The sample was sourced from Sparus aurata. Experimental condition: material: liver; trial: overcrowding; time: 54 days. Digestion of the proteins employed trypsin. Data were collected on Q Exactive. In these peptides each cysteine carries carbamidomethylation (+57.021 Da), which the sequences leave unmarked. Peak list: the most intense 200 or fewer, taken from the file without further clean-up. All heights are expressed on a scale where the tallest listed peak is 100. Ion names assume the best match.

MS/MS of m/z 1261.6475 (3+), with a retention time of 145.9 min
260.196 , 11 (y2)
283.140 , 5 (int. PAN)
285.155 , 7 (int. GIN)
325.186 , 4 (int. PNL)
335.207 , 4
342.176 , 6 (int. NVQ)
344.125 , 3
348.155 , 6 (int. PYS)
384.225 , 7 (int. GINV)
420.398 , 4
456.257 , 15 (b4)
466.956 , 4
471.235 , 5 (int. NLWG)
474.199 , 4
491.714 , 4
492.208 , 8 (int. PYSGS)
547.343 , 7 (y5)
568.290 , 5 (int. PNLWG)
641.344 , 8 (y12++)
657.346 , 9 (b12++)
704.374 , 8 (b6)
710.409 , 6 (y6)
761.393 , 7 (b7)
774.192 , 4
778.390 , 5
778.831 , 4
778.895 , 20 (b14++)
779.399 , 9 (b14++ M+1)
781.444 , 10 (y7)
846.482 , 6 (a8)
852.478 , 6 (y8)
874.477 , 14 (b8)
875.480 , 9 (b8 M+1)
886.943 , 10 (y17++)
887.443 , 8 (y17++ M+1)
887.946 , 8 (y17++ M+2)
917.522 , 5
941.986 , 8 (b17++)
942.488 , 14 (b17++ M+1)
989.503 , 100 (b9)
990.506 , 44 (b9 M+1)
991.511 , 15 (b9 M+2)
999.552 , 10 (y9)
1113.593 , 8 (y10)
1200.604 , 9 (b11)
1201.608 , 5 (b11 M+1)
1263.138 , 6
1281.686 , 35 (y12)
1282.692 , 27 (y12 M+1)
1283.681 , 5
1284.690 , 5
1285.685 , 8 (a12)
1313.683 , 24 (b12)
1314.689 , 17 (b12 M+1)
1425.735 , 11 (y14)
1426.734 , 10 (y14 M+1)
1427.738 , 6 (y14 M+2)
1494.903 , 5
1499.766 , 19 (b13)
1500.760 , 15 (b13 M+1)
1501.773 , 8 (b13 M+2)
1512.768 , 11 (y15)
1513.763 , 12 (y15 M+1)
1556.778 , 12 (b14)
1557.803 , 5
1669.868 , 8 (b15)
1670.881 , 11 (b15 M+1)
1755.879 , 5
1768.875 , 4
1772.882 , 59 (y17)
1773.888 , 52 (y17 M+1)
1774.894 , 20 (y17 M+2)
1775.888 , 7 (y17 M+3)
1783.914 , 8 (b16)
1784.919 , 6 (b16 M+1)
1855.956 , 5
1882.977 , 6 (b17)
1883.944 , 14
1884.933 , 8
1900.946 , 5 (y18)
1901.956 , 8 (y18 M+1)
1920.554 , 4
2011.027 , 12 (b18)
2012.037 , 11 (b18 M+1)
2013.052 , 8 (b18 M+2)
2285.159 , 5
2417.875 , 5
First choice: RALDTFGLDPNLWGINVQPYSGSPANFAAYTSVLK [confident, 99%]
Chemical formula: C174H260N44O51
Precursor error: +2.7 ppm
Explained intensity: 88%
Cleavages seen: 23 of 34
Source protein: Serine hydroxymethyltransferase (SHMT2, A0A671VP96)
Location: 169-203
Organism: Sparus aurata